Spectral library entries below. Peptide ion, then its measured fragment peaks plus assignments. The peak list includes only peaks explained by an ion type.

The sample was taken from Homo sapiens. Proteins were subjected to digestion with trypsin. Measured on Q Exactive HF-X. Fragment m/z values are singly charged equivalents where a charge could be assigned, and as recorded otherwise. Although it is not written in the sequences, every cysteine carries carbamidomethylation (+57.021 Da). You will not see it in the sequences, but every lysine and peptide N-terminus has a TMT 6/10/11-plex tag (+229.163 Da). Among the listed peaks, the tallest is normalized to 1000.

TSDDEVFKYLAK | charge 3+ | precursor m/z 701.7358
[230.171]=1000 [intact tag]
[120.081]=553 [immonium F]
[376.277]=383 [y1]
[2103.200]=249 [parent]
[136.076]=110 [immonium Y]
[447.314]=72 [y2]
[648.306]=67 [b4]
[723.461]=62 [y4]
[1380.745]=58 [b8]
[777.349]=55 [b5]
[560.399]=55 [y3]
[533.278]=54 [b3]
[331.219]=35 [b1]
[1656.893]=33 [b10]
[1543.806]=32 [b9]
[1455.902]=32 [y8]
Match probability: 99%

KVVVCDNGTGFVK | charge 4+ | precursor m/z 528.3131
[376.277]=1000 [y1]
[785.567]=715 [b3]
[120.081]=667 [immonium F]
[230.171]=652 [intact tag]
[475.346]=621 [y2]
[686.498]=236 [b2]
[679.436]=232 [y4]
[442.821]=190 [b4++]
[1044.667]=175 [b5]
[757.572]=156 [a3]
[587.430]=137 [b1]
[658.504]=123 [a2]
[622.414]=115 [y3]
[1016.672]=102 [a5]
[1330.758]=88 [b8]
[133.043]=85 [immonium C(cam)]
[1471.813]=75 [b10-NH3]
[559.435]=45 [a1]
Match probability: 99%

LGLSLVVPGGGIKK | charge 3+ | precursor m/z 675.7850
[1114.738]=1000 [y7]
[230.171]=841 [intact tag]
[2025.347]=474 [parent]
[713.478]=411 [b5]
[812.547]=310 [b6]
[376.277]=181 [y1]
[343.255]=172 [b1]
[1213.807]=154 [y8]
[911.616]=133 [b7]
[400.277]=117 [b2]
[513.361]=113 [b3]
[315.260]=102 [a1]
[1017.686]=88 [y6]
[685.483]=79 [a5]
[582.383]=76 [b4-H2O]
[733.536]=74 [y2]
[485.366]=61 [a3]
[695.468]=54 [b5-H2O]
[201.124]=51 [int. LS]
[739.468]=50 [int. PGGGIK]
[960.664]=46 [y5]
[353.217]=44 [int. VVPG]
[1312.876]=39 [y9]
[903.641]=38 [y4]
[300.193]=36 [int. SLV]
[784.552]=35 [a6]
[846.620]=34 [y3]
Match probability: 99%

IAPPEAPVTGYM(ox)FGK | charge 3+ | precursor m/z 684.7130
[230.171]=1000 [intact tag]
[414.291]=568 [b2]
[808.480]=479 [b6]
[120.081]=454 [immonium F]
[580.368]=369 [y3]
[433.299]=355 [y2]
[136.076]=340 [immonium Y]
[376.277]=266 [y1]
[343.256]=220 [b1]
[663.405]=202 [y4-CH4SO]
[511.346]=199 [b3]
[984.539]=118 [y7-CH4SO]
[883.491]=113 [y6-CH4SO]
[280.167]=112 [int. PVT-H2O]
[315.261]=94 [a1]
[737.443]=92 [b5]
[395.194]=90 [int. APPE]
[608.399]=88 [b4]
[727.404]=81 [y4]
[102.055]=74 [immonium E]
[324.157]=65 [int. PPE]
[298.177]=63 [int. PVT]
[826.469]=58 [y5-CH4SO]
[780.485]=57 [a6]
[322.141]=46 [int. TGY]
[386.296]=46 [a2]
Match probability: 99%